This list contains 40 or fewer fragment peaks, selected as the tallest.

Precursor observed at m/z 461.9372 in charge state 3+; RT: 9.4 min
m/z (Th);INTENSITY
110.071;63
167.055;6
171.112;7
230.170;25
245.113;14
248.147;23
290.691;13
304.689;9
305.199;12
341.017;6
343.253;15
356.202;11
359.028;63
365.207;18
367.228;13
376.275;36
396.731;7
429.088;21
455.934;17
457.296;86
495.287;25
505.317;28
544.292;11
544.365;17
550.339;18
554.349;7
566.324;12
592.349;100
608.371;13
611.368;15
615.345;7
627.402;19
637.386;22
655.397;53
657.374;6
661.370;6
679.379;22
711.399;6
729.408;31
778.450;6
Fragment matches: [(376.275, "y1"), (505.317, "y2"), (592.349, "y3"), (729.408, "y4"), (365.207, "y4(2+)"), (343.253, "b1"), (457.296, "b2"), (554.349, "b3"), (655.397, "b4"), (396.731, "b5(2+)"), (711.399, "y4-18"), (356.202, "y4-18(2+)"), (637.386, "b4-18"), (627.402, "a4"), (455.934, "p-18(3+)"), (110.071, "immonium H"), (230.170, "intact tag")]
Proposed peptide: [+229.1629]-LNPTHSEK[+229.1629], probability 99%
Share of listed intensity explained: 61% | Species: Chaetomium thermophilum | Precursor neutral mass: 1382.790 Da

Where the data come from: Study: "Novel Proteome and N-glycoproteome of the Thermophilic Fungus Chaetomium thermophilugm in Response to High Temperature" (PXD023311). Material from Thermochaetoides thermophila was analysed. The sample was digested using trypsin. The fragmentation method was HCD, and the measurements were made on Q Exactive Plus.